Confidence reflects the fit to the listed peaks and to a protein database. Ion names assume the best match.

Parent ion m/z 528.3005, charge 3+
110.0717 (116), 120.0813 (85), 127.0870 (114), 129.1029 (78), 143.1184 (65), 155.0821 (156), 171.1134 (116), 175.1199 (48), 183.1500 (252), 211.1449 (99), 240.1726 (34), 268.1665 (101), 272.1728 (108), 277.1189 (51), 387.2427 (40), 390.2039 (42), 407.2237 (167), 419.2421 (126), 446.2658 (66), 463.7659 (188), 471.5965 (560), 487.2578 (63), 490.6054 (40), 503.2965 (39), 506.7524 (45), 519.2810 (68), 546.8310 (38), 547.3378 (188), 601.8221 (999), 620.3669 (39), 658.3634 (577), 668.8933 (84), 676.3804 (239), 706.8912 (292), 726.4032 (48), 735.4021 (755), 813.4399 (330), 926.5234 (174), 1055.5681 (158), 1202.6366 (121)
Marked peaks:
110.0717,Imm-H
120.0813,Imm-F
127.0870,GP-CO internal
143.1184,a2
155.0821,GP internal
171.1134,b2
175.1199,y1
183.1500,PL-CO internal
211.1449,PL internal
240.1726,a3
268.1665,b3
272.1728,y2
277.1189,FE internal
390.2039,LFE internal
407.2237,y6++
419.2421,y3
463.7659,y7++
471.5965,y11+++
487.2578,PLFE internal
490.6054,y12+++
519.2810,y8-H2O++
547.3378,y4
601.8221,y9++
658.3634,y10++
676.3804,y5
706.8912,y11++
726.4032,y12-H2O++
735.4021,y12++
813.4399,y6
926.5234,y7
1055.5681,y8
1202.6366,y9
Hits: {"IGPLFEIHEKFPR": 0.99}
Modified residues: none; Share of listed intensity explained: 94%; Cleavages seen: 12 of 12; Protein match: Diaminopimelate epimerase (dapF, Q6LYS1)

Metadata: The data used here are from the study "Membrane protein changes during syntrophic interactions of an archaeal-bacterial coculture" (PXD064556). Species in the dataset: Nitratidesulfovibrio vulgaris str. Hildenborough and Methanococcus maripaludis S2. Sample details: material: whole cells; medium: CCMA medium, anaerobic, 37 °C; time: stationary phase. The digestion used trypsin. Recorded with HCD fragmentation (instrument: Orbitrap Exploris 480).